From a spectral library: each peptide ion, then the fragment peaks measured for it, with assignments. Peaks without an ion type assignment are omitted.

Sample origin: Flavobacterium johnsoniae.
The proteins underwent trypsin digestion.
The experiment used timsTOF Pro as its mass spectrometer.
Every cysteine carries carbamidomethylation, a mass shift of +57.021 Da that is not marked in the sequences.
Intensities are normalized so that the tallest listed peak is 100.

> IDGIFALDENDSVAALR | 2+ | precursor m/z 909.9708
MZ 229.115 INT 8 b2, MZ 271.175 INT 4 y2-NH3, MZ 286.136 INT 24 b3, MZ 359.240 INT 12 y3,
MZ 371.227 INT 10 a4, MZ 381.215 INT 3 b4-H2O, MZ 399.222 INT 5 b4, MZ 430.278 INT 6 y4,
MZ 433.205 INT 12 internal-DGIF, MZ 518.295 INT 4 a5, MZ 545.260 INT 5 y10^2, MZ 546.292 INT 5 b5,
MZ 589.337 INT 5 a6, MZ 599.320 INT 4 b6-H2O, MZ 617.330 INT 21 b6, MZ 702.354 INT 4 y13-NH3^2,
MZ 702.417 INT 3 a7, MZ 710.857 INT 5 y13^2, MZ 730.418 INT 8 b7, MZ 731.401 INT 7 y7,
MZ 845.440 INT 4 b8, MZ 900.970 INT 6 p-H2O^2, MZ 956.464 INT 2 b9-H2O, MZ 974.480 INT 9 b9,
MZ 1071.510 INT 2 b10-NH3, MZ 1089.515 INT 63 y10, MZ 1202.600 INT 12 y11, MZ 1203.604 INT 13 y11 M+1,
MZ 1273.646 INT 4 y12, MZ 1389.645 INT 3 b13, MZ 1420.704 INT 18 y13, MZ 1818.926 INT 100 p
Match probability: 99%

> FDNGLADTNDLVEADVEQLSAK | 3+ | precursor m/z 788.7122
MZ 263.100 INT 17 b2, MZ 377.151 INT 16 b3, MZ 434.172 INT 37 b4, MZ 536.271 INT 29 y10-H2O^2,
MZ 618.289 INT 23 b6, MZ 675.364 INT 38 y6, MZ 733.316 INT 30 b7, MZ 774.448 INT 34 y7,
MZ 871.452 INT 21 y8-H2O, MZ 889.470 INT 100 y8, MZ 960.503 INT 53 y9, MZ 1063.430 INT 81 b10,
MZ 1089.550 INT 72 y10, MZ 1176.518 INT 35 b11, MZ 1275.571 INT 38 b12
Match probability: 99%